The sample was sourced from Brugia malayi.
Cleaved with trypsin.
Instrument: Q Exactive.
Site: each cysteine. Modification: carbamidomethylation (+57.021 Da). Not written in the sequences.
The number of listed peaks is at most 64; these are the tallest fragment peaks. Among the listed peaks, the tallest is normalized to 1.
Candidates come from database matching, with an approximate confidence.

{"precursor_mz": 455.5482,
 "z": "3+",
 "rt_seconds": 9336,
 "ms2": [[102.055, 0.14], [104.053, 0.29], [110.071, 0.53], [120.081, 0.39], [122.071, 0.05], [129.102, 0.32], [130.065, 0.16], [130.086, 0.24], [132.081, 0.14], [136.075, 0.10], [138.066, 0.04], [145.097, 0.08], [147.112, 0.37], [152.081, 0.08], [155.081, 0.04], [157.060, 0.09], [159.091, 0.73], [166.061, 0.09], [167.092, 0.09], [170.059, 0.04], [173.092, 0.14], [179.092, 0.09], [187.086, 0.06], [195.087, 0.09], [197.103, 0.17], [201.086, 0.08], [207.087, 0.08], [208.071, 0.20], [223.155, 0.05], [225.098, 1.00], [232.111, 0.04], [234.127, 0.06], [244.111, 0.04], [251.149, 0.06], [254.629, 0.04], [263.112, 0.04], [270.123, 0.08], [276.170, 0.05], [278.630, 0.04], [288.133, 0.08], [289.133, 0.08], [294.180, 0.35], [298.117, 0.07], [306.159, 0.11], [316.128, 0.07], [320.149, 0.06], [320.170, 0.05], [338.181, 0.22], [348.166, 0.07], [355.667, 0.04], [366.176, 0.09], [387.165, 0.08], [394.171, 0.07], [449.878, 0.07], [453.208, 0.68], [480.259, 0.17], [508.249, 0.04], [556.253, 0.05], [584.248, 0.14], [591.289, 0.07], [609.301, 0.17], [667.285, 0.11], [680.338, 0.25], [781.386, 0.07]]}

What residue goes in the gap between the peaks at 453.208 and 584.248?
Difference 131.040, in line with methionine (M) (residue mass 131.040).

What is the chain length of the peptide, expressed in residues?
The peptide has 11 residues.

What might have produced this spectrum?
#1 SHLDMTAEWFK, probability 99%

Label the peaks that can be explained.
225.098: b2
159.091: imm W
453.208: b4
110.071: imm H
120.081: imm F
147.112: y1
294.180: y2
129.102: y1-H2O
104.053: imm M
680.338: y5
130.086: y1-NH3
338.181: b3
480.259: y3
197.103: a2
609.301: y4
173.092: TA internal
584.248: b5
102.055: imm E
667.285: b6-H2O
366.176: HLD internal
207.087: b2-H2O
145.097: TA-CO internal
387.165: AEW internal
288.133: EW-CO internal
201.086: AE internal
316.128: EW internal
591.289: y4-H2O
781.386: y6
298.117: EW-H2O internal
251.149: HL internal
223.155: HL-CO internal
556.253: a5
276.170: y2-H2O
320.170: b3-H2O
155.081: TA-H2O internal

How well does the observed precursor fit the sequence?
Theoretical m/z 455.5483; mass error -0.2 ppm.